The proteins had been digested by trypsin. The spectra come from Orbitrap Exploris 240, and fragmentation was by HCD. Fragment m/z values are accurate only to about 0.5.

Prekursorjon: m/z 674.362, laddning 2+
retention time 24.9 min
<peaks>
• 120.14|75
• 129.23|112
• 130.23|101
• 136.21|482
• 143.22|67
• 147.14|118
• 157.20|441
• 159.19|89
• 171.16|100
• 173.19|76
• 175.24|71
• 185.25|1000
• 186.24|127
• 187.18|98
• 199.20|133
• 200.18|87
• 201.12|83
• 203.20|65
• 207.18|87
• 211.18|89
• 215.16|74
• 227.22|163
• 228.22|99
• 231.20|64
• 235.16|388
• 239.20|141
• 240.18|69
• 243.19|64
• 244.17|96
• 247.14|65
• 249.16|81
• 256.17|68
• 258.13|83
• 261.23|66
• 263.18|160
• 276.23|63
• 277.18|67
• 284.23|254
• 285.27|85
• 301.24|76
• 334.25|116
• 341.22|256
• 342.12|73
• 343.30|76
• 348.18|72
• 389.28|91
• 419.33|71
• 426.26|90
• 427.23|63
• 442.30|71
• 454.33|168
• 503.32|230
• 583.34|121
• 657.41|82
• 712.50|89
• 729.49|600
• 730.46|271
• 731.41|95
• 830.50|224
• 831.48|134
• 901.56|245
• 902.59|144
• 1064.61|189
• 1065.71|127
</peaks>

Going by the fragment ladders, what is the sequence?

Precursor record: m/z 674.362 | charge 2+ | neutral mass 1346.709 Da.

y series read C-terminus first; origin at water plus a proton (19.018):
y1 147.14: +128.12 = K/Q
y2 276.23: +129.09 = E
y3 389.28: +113.05 = L/I
y4 503.32: +114.04 = N
y6 729.49: +226.17 = maybe E + P, or L/I + L/I; order not shown
y7 830.50: +101.01 = T
y8 901.56: +71.06 = A
y9 1064.61: +163.05 = Y
Last y ion to whole peptide (MH+): 283.11 = maybe P + W; order not shown

From the N-terminus, the b series, with one proton (1.007) as its origin:
b2 185.25: +184.24 = maybe A + L/I, or P + S; order not shown
b3 284.23: +98.98 = V

From these steps alone: [184.24]VYAT[226.17]NLE(K/Q). Any L could be I.

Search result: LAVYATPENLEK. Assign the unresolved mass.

184.24 Da is LA, whose residues add up to 184.121.
226.17 Da is PE, whose residues add up to 226.095.
The whole peptide comes to 1346.708 Da, against 1346.709 measured.

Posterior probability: 99%
Fragment assignments: 129.23 y1-H2O, 136.21 imm(Y), 147.14 y1, 157.20 a2, 185.25 b2, 256.17 a3, 276.23 y2, 284.23 b3, 389.28 y3, 419.33 a4, 442.30 y8-H2O++, 503.32 y4, 729.49 y6, 730.46 y6 iso1, 830.50 y7, 831.48 y7 iso1, 901.56 y8, 902.59 y8 iso1, 1064.61 y9, 1065.71 y9 iso1